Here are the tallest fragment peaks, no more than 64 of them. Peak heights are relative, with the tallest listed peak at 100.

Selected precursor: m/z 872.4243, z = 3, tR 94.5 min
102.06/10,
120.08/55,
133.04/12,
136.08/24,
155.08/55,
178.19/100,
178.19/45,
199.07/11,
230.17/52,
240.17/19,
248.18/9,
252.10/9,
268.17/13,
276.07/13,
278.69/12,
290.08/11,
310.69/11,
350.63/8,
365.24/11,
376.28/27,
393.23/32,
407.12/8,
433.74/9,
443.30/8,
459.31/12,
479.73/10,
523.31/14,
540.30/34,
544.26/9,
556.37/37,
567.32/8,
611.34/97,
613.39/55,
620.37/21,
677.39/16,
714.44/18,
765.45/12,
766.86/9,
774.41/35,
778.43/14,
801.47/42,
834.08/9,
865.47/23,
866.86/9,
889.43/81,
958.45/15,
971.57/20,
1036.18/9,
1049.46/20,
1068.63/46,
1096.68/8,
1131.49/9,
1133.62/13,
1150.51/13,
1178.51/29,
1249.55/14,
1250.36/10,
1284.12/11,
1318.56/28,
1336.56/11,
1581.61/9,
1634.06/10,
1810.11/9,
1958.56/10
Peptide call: (tmt)-YFAYDC(cam)EASFPGISTGPM(ox)K(tmt)
Certainty: 99%
Also possible: none
Monoisotopic mass: 2614.2489 Da
Error: +0.8 ppm
Bond coverage: 14 of 18
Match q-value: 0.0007
Protein match: Laminin subunit beta-1 (LAMB1, P07942)
Neutral mass: 2614.251 Da
Order not shown by the fragments: S9-I13
Ions assigned:
376.28	y1 +K(tmt)
523.31	y2 +M(ox)
620.37	y3 +P
310.69	y3^2
677.39	y4 +G
778.43	y5 +T
865.47	y6 +S
393.23	b1 +(tmt)-Y
540.30	b2 +F
611.34	b3 +A
774.41	b4 +Y
889.43	b5 +D
1049.46	b6 +C(cam)
1178.51	b7 +E
1249.55	b8 +A
459.31	y2-64
556.37	y3-64
278.69	y3-64^2
613.39	y4-64
714.44	y5-64
801.47	y6-64
971.57	y8-64
1068.63	y9-64
1318.56	b9-18
365.24	a1
1150.51	a7
155.08	internal-PG
268.17	internal-PGI
276.07	internal-DC(cam)
290.08	internal-C(cam)E
102.06	E immonium
120.08	F immonium
133.04	C(cam) immonium
136.08	Y immonium
230.17	tag ion

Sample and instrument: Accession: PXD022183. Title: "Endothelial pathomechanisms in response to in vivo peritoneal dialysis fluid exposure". The sample was obtained from Homo sapiens. Digest: trypsin. Fragmentation: HCD; instrument: Q Exactive.